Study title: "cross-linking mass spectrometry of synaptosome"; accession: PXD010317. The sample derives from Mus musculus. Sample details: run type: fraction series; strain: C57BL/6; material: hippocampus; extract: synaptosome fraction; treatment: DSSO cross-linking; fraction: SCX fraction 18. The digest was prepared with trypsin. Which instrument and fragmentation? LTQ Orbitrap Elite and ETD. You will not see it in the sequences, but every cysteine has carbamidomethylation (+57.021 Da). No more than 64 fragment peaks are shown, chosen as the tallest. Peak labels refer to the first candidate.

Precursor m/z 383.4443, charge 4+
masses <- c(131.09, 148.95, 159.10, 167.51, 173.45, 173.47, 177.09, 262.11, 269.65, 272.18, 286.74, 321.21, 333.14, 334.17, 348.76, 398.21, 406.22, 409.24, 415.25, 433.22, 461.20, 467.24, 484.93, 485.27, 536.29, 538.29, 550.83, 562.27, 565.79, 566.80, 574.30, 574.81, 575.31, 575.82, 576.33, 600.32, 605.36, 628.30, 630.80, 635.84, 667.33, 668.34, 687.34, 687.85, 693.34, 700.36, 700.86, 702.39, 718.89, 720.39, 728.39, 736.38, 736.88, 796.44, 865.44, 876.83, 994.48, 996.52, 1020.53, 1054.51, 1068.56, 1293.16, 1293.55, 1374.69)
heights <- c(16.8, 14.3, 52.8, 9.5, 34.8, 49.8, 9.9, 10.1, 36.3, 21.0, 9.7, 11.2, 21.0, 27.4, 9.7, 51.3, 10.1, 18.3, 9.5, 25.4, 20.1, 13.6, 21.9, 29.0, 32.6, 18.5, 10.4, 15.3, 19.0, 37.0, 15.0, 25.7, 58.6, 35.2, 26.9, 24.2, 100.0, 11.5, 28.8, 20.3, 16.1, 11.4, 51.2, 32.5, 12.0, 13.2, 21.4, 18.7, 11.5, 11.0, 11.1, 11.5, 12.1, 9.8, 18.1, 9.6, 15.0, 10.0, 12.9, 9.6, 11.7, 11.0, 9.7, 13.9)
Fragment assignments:
- z1, 159.10
- z2, 272.18
- z3, 409.24
- z4, 538.29
- z4^2+, 269.65
- z5, 667.33
- z5^2+, 334.17
- z6^2+, 398.21
- z8^2+, 536.29
- z9^2+, 600.32
- z10^2+, 635.84
- z11^2+, 700.36
- z11^3+, 467.24
- c2, 262.11
- c3, 333.14
- c4, 461.20
- c7, 865.44
- c7^2+, 433.22
- c8, 994.48
- c9^2+, 562.27
- c10^2+, 630.80
- c11^2+, 687.34
- z11^2+ isotope, 700.86
Shortlist:
1) DEAQLYKEEHLR (very strong, 99%)
Mods: none
Intensity explained: 42%
Bonds covered: 10 of 11
Taxon: Mus musculus